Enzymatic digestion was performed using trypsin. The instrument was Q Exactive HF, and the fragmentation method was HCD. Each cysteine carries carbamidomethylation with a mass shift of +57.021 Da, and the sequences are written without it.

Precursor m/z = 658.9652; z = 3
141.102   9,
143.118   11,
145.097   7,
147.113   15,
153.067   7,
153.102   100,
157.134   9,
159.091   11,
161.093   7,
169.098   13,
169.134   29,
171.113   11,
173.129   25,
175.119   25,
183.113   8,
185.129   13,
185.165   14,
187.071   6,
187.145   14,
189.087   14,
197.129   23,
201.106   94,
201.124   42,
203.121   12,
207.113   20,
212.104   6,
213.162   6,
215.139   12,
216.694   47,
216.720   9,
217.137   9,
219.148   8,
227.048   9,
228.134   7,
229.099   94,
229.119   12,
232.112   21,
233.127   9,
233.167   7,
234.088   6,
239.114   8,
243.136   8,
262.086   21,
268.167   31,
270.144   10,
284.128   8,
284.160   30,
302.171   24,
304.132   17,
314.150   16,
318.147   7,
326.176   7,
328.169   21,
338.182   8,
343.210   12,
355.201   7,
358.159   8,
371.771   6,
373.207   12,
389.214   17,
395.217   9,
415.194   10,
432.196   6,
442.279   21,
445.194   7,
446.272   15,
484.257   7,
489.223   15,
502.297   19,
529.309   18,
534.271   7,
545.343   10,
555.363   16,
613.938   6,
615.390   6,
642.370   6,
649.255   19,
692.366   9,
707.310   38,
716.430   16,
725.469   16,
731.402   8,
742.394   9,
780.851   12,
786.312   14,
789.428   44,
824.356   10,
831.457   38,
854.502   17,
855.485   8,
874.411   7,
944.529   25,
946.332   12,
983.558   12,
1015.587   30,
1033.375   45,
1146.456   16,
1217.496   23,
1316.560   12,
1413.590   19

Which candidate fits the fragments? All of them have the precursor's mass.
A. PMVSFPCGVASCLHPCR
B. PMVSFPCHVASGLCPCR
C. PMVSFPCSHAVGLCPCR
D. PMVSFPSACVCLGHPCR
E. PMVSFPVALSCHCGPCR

Option: E; peptide: PMVSFPVALSCHCGPCR. Matched b and y fragment ions: 10 for A, 10 for B, 10 for C, 10 for D and 17 for E.

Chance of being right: 0.99
Annotated peaks: y1 at 175.119, y3 at 432.196, y4 at 489.223, y5 at 649.255, y6 at 786.312, y7 at 946.332, y8 at 1033.375, y9 at 1146.456, y10 at 1217.496, y11 at 1316.560, y12 at 1413.590, y12²⁺ at 707.310, y13²⁺ at 780.851, y14²⁺ at 824.356, b2 at 229.099, b3 at 328.169, b4 at 415.194, a2 at 201.106, internal PVA at 268.167, internal MVS at 318.147